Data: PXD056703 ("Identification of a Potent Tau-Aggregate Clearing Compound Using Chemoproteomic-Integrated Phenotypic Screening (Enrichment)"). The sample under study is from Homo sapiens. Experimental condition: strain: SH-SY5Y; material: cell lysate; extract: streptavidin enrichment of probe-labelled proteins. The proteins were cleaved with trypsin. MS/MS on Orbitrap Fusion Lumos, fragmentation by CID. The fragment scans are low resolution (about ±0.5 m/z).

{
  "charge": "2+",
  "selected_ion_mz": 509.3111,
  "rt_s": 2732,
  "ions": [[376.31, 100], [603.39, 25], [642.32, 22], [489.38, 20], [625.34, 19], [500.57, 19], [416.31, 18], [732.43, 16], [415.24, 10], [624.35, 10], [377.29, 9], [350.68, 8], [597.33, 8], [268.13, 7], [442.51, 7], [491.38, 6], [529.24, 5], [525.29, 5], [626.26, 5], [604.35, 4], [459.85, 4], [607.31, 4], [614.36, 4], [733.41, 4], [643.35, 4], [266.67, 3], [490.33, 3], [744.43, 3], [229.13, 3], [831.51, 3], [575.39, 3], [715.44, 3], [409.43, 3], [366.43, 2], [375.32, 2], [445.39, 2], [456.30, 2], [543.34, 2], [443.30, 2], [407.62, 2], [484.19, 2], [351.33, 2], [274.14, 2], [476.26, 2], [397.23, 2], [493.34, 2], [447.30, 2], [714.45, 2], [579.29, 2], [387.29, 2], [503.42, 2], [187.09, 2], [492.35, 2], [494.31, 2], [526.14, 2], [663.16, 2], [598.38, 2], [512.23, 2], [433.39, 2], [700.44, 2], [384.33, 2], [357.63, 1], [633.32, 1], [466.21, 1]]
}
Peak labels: 268.13 = b3-H2O | 376.31 = y1 | 377.29 = y1 isotope | 415.24 = b4 | 416.31 = y5(2+) | 459.85 = y6(2+) | 489.38 = y2 | 490.33 = y2 isotope | 500.57 = p-H2O(2+) | 529.24 = b5 | 603.39 = y3 | 604.35 = y3 isotope | 614.36 = a6 | 624.35 = b6-H2O | 625.34 = b6-NH3 | 626.26 = b6-NH3 isotope | 642.32 = b6 | 643.35 = b6 isotope | 715.44 = y4-NH3 | 732.43 = y4 | 733.41 = y4 isotope | 831.51 = y5
Top hit: VSVENIK[+229.1629], probability 99%
Elemental formula: C42[13C]4H81N10[15N]O14 | Monoisotopic mass: 1016.6069 Da | Error: +0.7 ppm | Bond coverage: 6 of 6 | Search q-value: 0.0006 | Measured neutral mass: 1016.608 Da | Stretches of unproven order: none